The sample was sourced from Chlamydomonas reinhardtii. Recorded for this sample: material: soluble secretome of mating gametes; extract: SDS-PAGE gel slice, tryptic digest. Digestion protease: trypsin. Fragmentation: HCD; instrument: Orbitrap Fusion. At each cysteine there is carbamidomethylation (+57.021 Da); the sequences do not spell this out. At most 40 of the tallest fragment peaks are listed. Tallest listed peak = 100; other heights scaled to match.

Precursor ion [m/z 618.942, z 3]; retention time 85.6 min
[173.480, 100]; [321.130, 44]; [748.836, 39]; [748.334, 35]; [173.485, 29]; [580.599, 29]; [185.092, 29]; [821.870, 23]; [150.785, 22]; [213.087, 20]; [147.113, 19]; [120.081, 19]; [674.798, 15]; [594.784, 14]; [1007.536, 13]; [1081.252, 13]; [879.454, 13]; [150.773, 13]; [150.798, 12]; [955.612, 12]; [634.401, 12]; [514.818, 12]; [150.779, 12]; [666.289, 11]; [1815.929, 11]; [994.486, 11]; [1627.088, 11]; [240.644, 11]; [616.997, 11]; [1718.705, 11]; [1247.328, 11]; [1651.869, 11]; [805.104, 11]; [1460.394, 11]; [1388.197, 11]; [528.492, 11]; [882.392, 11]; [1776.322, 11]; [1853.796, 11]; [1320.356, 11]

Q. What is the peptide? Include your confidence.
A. DPFFCGHDNYDQLVK (confidence 99%)

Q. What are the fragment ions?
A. y1 at 147.113 | y7 at 879.454 | y8 at 994.486 | y10^2+ at 594.784 | y11^2+ at 674.798 | y12^2+ at 748.334 | y13^2+ at 821.870 | y14^3+ at 580.599 | b2 at 213.087 | y11-NH3^2+ at 666.289 | a2 at 185.092 | immonium F at 120.081 | y12^2+ M+1 at 748.836